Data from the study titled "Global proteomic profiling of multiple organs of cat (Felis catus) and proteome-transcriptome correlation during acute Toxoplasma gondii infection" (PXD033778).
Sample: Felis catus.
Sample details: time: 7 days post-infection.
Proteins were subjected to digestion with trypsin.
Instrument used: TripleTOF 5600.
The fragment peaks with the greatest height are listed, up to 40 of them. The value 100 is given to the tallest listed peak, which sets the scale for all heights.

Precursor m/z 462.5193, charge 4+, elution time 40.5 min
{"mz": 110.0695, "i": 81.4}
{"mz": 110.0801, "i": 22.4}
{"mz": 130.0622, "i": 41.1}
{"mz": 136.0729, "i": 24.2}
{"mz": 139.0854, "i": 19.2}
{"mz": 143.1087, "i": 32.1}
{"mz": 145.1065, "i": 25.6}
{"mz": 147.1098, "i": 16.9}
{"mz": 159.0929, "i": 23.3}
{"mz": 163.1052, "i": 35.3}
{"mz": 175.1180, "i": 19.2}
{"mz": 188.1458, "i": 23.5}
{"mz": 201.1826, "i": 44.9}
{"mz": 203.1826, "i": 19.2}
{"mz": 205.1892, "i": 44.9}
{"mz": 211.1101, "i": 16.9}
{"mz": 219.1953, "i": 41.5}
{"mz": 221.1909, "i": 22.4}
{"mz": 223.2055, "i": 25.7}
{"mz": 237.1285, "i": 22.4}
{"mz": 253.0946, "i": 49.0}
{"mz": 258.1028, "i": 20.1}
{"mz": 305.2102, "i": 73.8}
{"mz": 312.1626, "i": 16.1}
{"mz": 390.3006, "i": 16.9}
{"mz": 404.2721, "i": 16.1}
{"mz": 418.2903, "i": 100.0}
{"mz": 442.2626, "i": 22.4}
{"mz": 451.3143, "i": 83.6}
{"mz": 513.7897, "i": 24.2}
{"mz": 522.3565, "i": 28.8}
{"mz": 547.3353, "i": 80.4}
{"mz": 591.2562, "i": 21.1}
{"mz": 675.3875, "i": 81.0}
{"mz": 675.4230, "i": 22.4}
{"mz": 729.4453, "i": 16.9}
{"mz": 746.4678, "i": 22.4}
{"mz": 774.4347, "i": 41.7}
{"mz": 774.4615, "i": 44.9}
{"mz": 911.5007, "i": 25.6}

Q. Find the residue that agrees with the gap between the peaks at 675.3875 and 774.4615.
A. Delta = 99.0740; match: valine (V) (residue mass 99.0684).

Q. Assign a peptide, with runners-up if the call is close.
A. [+304.2054]-LEQVHDWLAK[+304.2054]
Assignment confidence: 99%

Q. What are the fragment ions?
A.
110.0695: immonium H
159.0929: immonium W
305.2102: cleaved tag
390.3006: a1
418.2903: b1
451.3143: y1
513.7897: b6++
522.3565: y2
547.3353: b2
675.3875: b3
746.4678: a4
774.4615: b4
911.5007: b5

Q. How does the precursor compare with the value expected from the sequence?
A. m/z (calc) = 462.5213; error = -4.4 ppm.

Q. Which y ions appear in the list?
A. y1 and y2.